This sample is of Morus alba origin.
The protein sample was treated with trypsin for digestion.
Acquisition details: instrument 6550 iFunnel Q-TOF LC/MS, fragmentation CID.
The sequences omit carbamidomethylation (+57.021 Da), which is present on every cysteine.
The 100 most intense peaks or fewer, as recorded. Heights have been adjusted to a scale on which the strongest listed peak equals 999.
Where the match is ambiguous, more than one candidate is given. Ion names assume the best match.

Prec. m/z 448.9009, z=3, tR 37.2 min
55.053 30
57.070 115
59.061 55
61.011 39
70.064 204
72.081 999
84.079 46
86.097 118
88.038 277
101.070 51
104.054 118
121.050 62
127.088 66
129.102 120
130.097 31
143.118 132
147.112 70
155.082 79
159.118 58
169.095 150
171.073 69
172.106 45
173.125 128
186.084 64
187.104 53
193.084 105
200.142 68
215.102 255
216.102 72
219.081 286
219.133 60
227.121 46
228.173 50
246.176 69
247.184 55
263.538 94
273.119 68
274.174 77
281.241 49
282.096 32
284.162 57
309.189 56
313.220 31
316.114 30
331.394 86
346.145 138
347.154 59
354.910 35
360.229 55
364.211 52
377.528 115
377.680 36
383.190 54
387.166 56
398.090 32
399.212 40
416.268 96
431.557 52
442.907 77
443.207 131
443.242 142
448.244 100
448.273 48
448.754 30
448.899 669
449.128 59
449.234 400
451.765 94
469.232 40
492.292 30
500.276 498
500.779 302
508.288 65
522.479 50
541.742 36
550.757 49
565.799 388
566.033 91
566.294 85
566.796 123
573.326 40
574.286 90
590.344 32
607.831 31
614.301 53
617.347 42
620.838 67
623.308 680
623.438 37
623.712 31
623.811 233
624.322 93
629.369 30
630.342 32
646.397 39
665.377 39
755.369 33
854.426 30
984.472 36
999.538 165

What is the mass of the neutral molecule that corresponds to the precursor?
Take the m/z, subtract 1.00728, multiply what remains by 3, and you get 1343.681 Da.

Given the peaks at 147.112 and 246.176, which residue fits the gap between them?
Difference 99.064, in line with valine (V) (residue mass 99.068).

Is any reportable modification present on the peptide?
No, there is none to report.

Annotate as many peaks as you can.
y1+ = 147.112; y2+ = 246.176; y5++ = 309.189; y9+ = 999.538; y9++ = 500.276; y10++ = 565.799; y11++ = 623.308; b2+ = 215.102; b3+ = 346.145; b9+ = 984.472; y1-H2O+ = 129.102; y3-H2O++ = 172.106; y8-NH3++ = 443.242; y11-H2O++ = 614.301; b10-NH3++ = 541.742; a2+ = 187.104; precursor+++ = 448.899; internal-PG = 155.082; internal-PGLD = 383.190; P immonium = 70.064; V immonium = 72.081; L/I immonium = 86.097; D immonium = 88.038; Q immonium = 101.070; M immonium = 104.054; precursor+++ 13C = 449.234; y9++ 13C = 500.779; y11++ 13C = 623.811

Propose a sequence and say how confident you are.
VDMPGLDKQDVK (highly likely)

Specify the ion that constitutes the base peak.
The peak at m/z 72.081 comes from V immonium, that is, the immonium ion of valine.

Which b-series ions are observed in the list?
b2, b3 and b9.